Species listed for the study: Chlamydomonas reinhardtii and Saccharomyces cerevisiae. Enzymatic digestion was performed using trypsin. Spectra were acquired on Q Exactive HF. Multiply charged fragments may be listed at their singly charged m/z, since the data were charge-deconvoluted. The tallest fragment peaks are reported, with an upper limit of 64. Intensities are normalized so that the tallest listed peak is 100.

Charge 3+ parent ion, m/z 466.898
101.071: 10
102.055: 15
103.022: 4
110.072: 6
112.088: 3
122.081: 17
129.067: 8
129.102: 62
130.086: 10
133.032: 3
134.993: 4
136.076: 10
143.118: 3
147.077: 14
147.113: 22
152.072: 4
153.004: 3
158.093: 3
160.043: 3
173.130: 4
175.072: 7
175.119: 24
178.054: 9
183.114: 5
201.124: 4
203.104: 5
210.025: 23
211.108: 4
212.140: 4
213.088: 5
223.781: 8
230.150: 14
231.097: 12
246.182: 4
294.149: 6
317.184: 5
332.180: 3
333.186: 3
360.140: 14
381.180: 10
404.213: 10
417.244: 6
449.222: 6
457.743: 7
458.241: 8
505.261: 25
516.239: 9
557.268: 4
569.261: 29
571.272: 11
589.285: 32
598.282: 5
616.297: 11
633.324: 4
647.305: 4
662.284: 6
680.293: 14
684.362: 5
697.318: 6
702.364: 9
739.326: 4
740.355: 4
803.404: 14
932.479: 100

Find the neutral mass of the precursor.
Computed: 1397.672 Da. Method: (m/z − 1.00728) × 3.

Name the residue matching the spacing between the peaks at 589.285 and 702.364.
The gap comes to 113.079. The residue that fits is leucine or isoleucine (L/I), residue mass 113.084.

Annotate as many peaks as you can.
101.071 -> imm. Q; 102.055 -> imm. E; 129.102 -> y1-H2O; 130.086 -> y1-NH3; 147.113 -> y1; 212.140 -> b2-H2O; 230.150 -> b2; 294.149 -> y2; 317.184 -> y3-CH4SO; 360.140 -> int. TEE; 381.180 -> y3; 404.213 -> y4-CH4SO; 505.261 -> y5-CH4SO; 569.261 -> y5; 571.272 -> b5-H2O; 589.285 -> b5; 633.324 -> y6-CH4SO; 680.293 -> y6-NH3; 684.362 -> b6-H2O; 697.318 -> y6; 702.364 -> b6

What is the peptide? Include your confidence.
TKTEELQTSSM(ox)K, 99%

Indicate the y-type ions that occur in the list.
y1, y2, y3, y5 and y6.

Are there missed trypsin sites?
The chain stayed uncut after K2, which makes 1.